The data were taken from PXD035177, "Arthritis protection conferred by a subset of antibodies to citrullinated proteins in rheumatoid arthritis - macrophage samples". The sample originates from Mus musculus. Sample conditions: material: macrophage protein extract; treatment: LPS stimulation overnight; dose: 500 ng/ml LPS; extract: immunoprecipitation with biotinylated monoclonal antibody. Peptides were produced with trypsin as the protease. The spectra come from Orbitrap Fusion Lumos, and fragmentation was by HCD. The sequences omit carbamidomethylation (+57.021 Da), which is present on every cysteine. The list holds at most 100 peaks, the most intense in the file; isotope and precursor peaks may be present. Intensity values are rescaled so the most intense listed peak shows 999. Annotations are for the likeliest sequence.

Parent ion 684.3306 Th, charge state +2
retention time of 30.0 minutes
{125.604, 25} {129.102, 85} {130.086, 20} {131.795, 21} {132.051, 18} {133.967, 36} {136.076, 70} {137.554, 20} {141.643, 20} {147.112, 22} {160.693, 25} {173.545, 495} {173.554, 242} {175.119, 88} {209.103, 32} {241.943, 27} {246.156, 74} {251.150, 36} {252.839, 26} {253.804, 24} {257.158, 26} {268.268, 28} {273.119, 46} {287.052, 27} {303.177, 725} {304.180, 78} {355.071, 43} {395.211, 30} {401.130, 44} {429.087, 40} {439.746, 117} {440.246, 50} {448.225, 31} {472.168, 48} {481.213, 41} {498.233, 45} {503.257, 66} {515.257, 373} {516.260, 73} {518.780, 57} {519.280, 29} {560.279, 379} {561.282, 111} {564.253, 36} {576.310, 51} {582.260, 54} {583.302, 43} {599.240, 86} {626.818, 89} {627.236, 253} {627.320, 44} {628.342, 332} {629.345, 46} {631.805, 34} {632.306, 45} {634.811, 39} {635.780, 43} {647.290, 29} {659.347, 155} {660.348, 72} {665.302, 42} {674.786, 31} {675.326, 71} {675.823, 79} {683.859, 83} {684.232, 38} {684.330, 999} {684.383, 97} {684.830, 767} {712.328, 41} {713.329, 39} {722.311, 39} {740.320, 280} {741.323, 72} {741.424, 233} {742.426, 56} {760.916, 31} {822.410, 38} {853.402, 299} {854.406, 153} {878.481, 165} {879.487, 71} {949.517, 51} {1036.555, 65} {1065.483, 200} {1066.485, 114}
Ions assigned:
175.119: y1 +R
303.177: y2 +Q
515.257: y4 +PD
628.342: y5 +L
741.424: y6 +L
878.481: y7 +H
439.746: y7++
949.517: y8 +A
1036.555: y9 +S
518.780: y9++
583.302: y10++ +E
626.818: y11++ +S
627.236: b6
740.320: b7 +L
853.402: b8 +L
1065.483: b10 +PD
498.233: y4-NH3
401.130: b4-H2O
472.168: b5-H2O
722.311: b7-H2O
599.240: a6
712.328: a7
675.326: p-H2O++
675.823: p-NH3++
684.330: p++
209.103: int AH
251.150: int HL
304.180: y2 M+1
440.246: y7++ M+1
516.260: y4 M+1
519.280: y9++ M+1
627.320: y11++ M+1
629.345: y5 M+1
684.830: p++ M+1
713.329: a7 M+1
741.323: b7 M+1
742.426: y6 M+1
854.406: b8 M+1
879.487: y7 M+1
1066.485: b10 M+1
Candidate peptides: {"DSESAHLLPDQR": "almost certain, 99%"}
Chemical formula: C56H90N18O22
Precursor error: -0.8 ppm
Intensity explained: 68%
Source protein: Solute carrier family 15 member 3 (Slc15a3, Q8BPX9)
Taxon: Mus musculus
Observed mass: 1366.647 Da
Residues the ladder does not order: P9-D10